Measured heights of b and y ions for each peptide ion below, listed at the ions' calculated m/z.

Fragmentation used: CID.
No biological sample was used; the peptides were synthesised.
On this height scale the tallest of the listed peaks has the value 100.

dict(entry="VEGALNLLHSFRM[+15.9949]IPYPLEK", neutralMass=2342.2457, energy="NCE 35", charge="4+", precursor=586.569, mz_values=np.array([195.123,229.118,276.155,286.140,325.181,357.177,388.214,389.239,430.250,437.237,446.582,466.248,470.261,474.269,486.292,495.594,503.768,511.934,517.785,533.289,581.818,591.319,619.994,625.338,649.356,652.345,663.033,669.370,686.712,690.040,697.388,698.868,742.888,746.408,767.398,799.430,810.472,823.940,859.492,880.482,929.488,937.503,947.531,978.014,994.045,1006.528,1029.564,1034.556,1034.563,1162.629,1396.729,1484.768]), intensity_values=np.array([1,79,7,9,4,11,4,4,9,5,2,6,6,27,16,11,10,24,5,20,1,2,10,17,7,5,100,8,34,14,8,44,57,24,60,8,5,16,3,6,19,8,4,1,2,3,1,2,2,1,1,1]), assignment=["y3++","b2","y2","b3","y5++","b4","y9+++","y3","y7++","y10+++","b12+++","y11+++","b5","b9++","y4","b13+++","y8++","y12+++","b10++","b14+++","y9++","b11++","b16+++","y15+++","y5","b17+++","y16+++","b12++","y17+++","b18+++","b7","y11++","b13++","y6","y12++","b14++","b8","y13++","y7","y14++","b16++","y15++","b9","b17++","y16++","y8","y17++","b18++","b10","y9","y11","b13"])

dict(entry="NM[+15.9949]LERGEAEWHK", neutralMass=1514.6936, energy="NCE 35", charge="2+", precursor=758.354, mz_values=np.array([262.086,284.172,359.171,375.170,400.190,423.692,428.701,459.211,470.251,504.212,506.752,571.273,599.294,616.772,627.815,660.313,670.331,685.301,701.333,717.335,799.373,846.377,856.395,917.415,1012.496,1046.457,1141.538,1232.536,1254.623,1369.595,1401.658]), intensity_values=np.array([4,12,1,3,1,1,2,1,34,6,3,2,9,5,5,10,17,81,8,100,1,17,7,9,11,70,3,68,1,11,1]), assignment=["b2","y2","b6++","b3","y6++","b7++","y7++","b8++","y3","b4","y8++","y9++","y4","b10++","y10++","b5","y5","b11++","y11++","b6","y6","b7","y7","b8","y8","b9","y9","b10","y10","b11","y11"])

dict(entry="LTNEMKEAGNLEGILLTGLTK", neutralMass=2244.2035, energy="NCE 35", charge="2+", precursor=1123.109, mz_values=np.array([329.182,361.245,418.266,458.225,519.314,579.361,589.265,601.298,632.398,636.382,694.330,700.411,717.360,745.482,764.933,807.414,828.980,846.403,858.566,863.956,894.500,914.480,915.587,917.440,974.461,999.532,1016.043,1044.630,1050.056,1066.567,1088.504,1157.714,1201.588,1271.757,1328.778,1330.631,1387.652,1399.816,1500.736,1528.858,1613.820,1656.953,1726.904,1787.994,1827.952,1884.974,1917.036,1998.058]), intensity_values=np.array([1,2,19,14,34,4,19,5,33,7,4,6,13,50,3,13,40,44,11,17,29,12,82,49,22,8,34,80,26,22,35,32,19,28,95,29,11,100,44,90,28,31,25,11,10,6,1,7]), assignment=["b3","y3","y4","b4","y5","y11++","b5","b11++","y6","y12++","b13++","y14++","b6","y7","y15++","b15++","y16++","b7","y8","b16++","y17++","b17++","y9","b8","b9","b19++","y19++","y10","b20++","y20++","b10","y11","b11","y12","y13","b12","b13","y14","b14","y15","b15","y16","b16","y17","b17","b18","y18","b19"])

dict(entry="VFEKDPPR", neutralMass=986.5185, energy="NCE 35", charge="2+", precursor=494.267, mz_values=np.array([175.119,242.629,247.144,272.172,306.677,310.158,369.224,371.198,376.187,407.211,444.732,484.251,504.282,612.346,619.309,716.361,741.389,813.414,888.457]), intensity_values=np.array([4,1,3,1,1,1,100,3,3,1,5,5,5,4,85,1,6,1,1]), assignment=["y1","y4++","b2","y2","y5++","b5++","y3","y6++","b3","b7++","y7++","y4","b4","y5","b5","b6","y6","b7","y7"])

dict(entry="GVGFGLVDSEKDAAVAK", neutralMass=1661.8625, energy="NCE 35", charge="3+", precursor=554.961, mz_values=np.array([157.097,214.119,218.150,287.663,317.218,351.711,361.187,388.255,416.232,418.208,459.748,517.262,531.293,566.796,574.320,602.796,623.338,630.361,638.314,651.849,702.414,723.367,725.383,745.388,753.894,758.886,803.428,832.420,918.489,961.463,1033.516]), intensity_values=np.array([1,1,1,1,1,1,2,1,1,1,1,1,1,4,1,1,1,1,1,23,1,1,7,1,100,1,1,1,1,1,1]), assignment=["b2","b3","y2","y6++","y3","y7++","b4","y4","y8++","b5","y9++","y10++","b6","y11++","y6","b12++","y12++","b7","b13++","y13++","y7","b15++","y14++","b8","y15++","b16++","y16++","b9","y9","b10","y10"])

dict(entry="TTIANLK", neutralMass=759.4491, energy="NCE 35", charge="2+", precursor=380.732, mz_values=np.array([147.113,203.103,223.142,260.197,279.684,316.187,330.208,374.240,387.224,445.277,501.267,558.361,614.351,659.409]), intensity_values=np.array([1,34,1,1,3,2,2,2,1,23,1,100,1,4]), assignment=["y1","b2","y4++","y2","y5++","b3","y6++","y3","b4","y4","b5","y5","b6","y6"])

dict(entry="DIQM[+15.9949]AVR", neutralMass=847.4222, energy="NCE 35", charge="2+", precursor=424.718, mz_values=np.array([175.119,229.118,274.187,310.663,345.224,357.177,367.205,492.260,504.212,575.249,620.318,674.318,733.403]), intensity_values=np.array([31,30,18,95,14,13,6,38,9,15,100,32,1]), assignment=["y1","b2","y2","y5++","y3","b3","y6++","y4","b4","b5","y5","b6","y6"])

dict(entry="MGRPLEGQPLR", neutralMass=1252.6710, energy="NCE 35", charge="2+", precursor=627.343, mz_values=np.array([175.119,189.069,278.157,288.203,342.679,345.170,350.193,371.189,385.256,435.219,442.223,455.261,483.745,513.314,540.287,555.307,561.823,570.336,684.350,699.378,741.371,812.462,869.430,909.515,966.483,1065.616,1079.567,1122.638]), intensity_values=np.array([1,1,1,1,1,31,1,1,9,4,1,7,5,2,2,5,2,51,33,11,4,4,39,100,1,1,21,1]), assignment=["y1","b2","b5++","y2","b6++","b3","y6++","b7++","y3","b8++","b4","y8++","b9++","y4","b10++","b5","y10++","y5","b6","y6","b7","y7","b8","y8","b9","y9","b10","y10"])

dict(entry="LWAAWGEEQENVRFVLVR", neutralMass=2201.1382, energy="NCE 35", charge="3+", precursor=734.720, mz_values=np.array([274.187,300.171,317.208,371.208,387.271,395.258,442.245,444.793,486.340,501.814,566.335,628.324,630.365,633.408,685.346,694.886,759.407,785.376,787.918,814.388,858.910,880.958,888.578,908.444,916.476,943.431,951.995,964.986,1002.621,1014.521,1045.034,1071.489,1200.532,1259.722,1413.643,1928.965]), intensity_values=np.array([1,10,1,7,1,1,7,1,1,2,3,10,5,1,3,5,9,1,65,2,1,57,1,2,35,2,100,1,1,1,2,1,1,1,1,1]), assignment=["y2","b2","y5++","b3","y3","y6++","b4","y7++","y4","y8++","y9++","b5","y10++","y5","b6","y11++","y12++","b13++","y13++","b7","b14++","y14++","y7","b15++","y15++","b8","y16++","b16++","y8","b17++","y17++","b9","b10","y10","b12","b16"])